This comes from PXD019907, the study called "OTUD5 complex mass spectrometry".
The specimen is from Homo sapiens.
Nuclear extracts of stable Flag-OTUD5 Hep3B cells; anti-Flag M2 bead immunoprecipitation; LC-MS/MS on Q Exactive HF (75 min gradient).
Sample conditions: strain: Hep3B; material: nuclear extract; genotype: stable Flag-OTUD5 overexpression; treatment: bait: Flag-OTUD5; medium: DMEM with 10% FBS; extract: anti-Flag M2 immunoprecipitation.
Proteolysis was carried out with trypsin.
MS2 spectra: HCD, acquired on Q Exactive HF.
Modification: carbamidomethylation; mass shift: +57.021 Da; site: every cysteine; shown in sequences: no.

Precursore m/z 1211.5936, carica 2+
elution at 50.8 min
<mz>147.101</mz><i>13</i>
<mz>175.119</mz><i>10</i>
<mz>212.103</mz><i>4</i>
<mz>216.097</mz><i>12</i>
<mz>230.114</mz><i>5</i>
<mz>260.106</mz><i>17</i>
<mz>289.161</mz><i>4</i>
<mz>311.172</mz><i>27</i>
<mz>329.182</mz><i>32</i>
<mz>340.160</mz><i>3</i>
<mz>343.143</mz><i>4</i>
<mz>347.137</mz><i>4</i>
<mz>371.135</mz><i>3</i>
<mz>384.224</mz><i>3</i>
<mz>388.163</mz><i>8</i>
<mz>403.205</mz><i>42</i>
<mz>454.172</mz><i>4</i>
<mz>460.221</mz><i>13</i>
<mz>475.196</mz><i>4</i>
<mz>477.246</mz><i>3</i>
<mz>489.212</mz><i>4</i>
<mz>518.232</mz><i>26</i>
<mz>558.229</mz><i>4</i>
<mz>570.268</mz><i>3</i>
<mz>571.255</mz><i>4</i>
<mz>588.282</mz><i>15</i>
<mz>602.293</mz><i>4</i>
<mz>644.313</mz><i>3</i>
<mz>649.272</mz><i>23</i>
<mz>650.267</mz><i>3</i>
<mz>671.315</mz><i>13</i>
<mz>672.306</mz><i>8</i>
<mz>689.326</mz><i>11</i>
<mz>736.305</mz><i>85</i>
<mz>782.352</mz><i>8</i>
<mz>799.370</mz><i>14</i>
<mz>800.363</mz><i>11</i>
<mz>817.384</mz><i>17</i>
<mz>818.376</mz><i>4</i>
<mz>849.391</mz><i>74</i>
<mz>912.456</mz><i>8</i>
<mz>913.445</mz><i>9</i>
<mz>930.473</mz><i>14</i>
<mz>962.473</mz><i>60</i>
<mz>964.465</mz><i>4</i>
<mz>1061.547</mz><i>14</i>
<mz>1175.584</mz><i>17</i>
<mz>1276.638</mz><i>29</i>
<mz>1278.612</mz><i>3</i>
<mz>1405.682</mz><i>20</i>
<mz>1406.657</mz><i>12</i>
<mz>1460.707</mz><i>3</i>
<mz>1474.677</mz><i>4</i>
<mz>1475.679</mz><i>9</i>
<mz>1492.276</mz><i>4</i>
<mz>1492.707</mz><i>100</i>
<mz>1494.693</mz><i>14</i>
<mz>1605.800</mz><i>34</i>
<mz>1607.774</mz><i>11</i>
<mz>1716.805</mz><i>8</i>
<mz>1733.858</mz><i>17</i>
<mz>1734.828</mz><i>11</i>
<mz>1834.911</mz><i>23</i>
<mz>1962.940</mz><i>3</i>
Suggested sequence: LSQMQTQISETNVILSMDNNR - very strong
Modifications: none
Formula: C98H168N30O37S2
Theoretical neutral mass: 2421.1628 Da
From protein: Keratin, type II cytoskeletal 1 (KRT1, P04264)
Position in protein: 323-343
Measured neutral mass: 2421.173 Da
Specificity: one end was not made by the enzyme
Stretches of unproven order: L1-Q3
Peak assignments:
ion	m/z
y1	175.119
int. QT-H2O	212.103
int. SQ	216.097
int. QT	230.114
int. QM	260.106
y2	289.161
b3-H2O	311.172
b3	329.182
int. SQM	347.137
int. QMQ	388.163
y3	403.205
b4	460.221
int. SQMQ	475.196
int. QMQT	489.212
y4	518.232
b5-H2O	570.268
b5-NH3	571.255
b5	588.282
y5	649.272
b6-H2O	671.315
b6-NH3	672.306
b6	689.326
y6	736.305
b7-H2O	799.370
b7-NH3	800.363
b7	817.384
y7	849.391
b8-H2O	912.456
b8-NH3	913.445
b8	930.473
y8	962.473
y9	1061.547
y10	1175.584
y11	1276.638
y12	1405.682
b13	1460.707
y13-H2O	1474.677
y13-NH3	1475.679
y13	1492.707
y14	1605.800
y15-NH3	1716.805
y15	1733.858
y16	1834.911
y17	1962.940